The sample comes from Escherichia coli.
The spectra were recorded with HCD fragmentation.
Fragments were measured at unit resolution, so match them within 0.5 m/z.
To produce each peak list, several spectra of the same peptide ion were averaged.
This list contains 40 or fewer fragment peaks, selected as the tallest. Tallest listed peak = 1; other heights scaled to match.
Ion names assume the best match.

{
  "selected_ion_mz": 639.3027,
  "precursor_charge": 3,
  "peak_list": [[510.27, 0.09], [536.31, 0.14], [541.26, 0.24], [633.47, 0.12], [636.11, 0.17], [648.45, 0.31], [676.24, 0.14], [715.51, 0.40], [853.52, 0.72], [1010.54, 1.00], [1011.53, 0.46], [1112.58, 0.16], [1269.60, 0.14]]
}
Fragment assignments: 648.45: y(6) | 1010.54: y(9) | 1269.60: y(12) | 715.51: y(13)^2 | 676.24: a(7) | 633.47: p-H2O^3 | 1011.53: y(9) 13C
Peptide call: IVGGC[Carbamidomethyl]C[Carbamidomethyl]GTTPQHIAAMSR
Estimated probability: 60%
Also possible: anything else (confidence 40%)